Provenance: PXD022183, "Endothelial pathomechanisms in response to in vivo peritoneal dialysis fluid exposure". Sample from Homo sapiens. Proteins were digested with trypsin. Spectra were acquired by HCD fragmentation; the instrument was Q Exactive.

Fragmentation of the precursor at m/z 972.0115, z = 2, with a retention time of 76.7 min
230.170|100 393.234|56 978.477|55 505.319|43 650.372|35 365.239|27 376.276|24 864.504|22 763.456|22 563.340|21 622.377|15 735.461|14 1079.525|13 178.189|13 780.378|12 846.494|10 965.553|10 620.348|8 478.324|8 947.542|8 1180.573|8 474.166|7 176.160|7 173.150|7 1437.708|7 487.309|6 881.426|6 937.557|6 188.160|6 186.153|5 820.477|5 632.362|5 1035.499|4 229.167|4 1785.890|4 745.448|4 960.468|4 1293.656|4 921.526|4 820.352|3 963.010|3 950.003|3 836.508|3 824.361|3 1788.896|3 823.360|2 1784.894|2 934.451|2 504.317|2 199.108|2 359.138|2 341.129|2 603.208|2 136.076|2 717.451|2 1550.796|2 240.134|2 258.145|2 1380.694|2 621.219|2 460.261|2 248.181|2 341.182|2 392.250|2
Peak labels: y1 +K[+229.1629] (376.28); y2 +E (505.32); y3 +D (620.35); y4 +C[+57.0215] (780.38); y5 +T (881.43); y6 +P (978.48); y7 +T (1079.53); y8 +T (1180.57); y9 +L (1293.66); y10 +S (1380.69); y11 +G (1437.71); y12 +L (1550.80); b1 +[+229.1629]-Y (393.23); b3 +LG (563.34); b4 +S (650.37); b5 +L (763.46); b6 +T (864.50); b7 +T (965.55); y2-18 (487.31); y6-18 (960.47); b4-18 (632.36); b5-18 (745.45); b6-18 (846.49); b7-18 (947.54); a1 (365.24); a2 (478.32); a4 (622.38); a5 (735.46); a6 (836.51); a7 (937.56); prec-18(2+) (963.01); internal-TP (199.11); internal-LGS-18 (240.13); internal-LGS (258.15); internal-PTC[+57.0215]-18 (341.13); internal-PTC[+57.0215] (359.14); internal-PTC[+57.0215]D (474.17); internal-PTC[+57.0215]DE (603.21); Y immonium (136.08); cleaved tag (230.17)
Hits:
  [+229.1629]-YLGSLTTPTC[+57.0215]DEK[+229.1629] (prob. 99%)
Elemental formula: C79[13C]8H141N17[15N]2O28S
Calculated mass: 1942.0123 Da
Share of listed intensity explained: 86%
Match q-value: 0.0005
From protein: Carbonic anhydrase 4 (CA4, P22748)
Residues: 220-232
Taxon: Homo sapiens
Precursor neutral mass: 1942.008 Da
Stretches of unproven order: none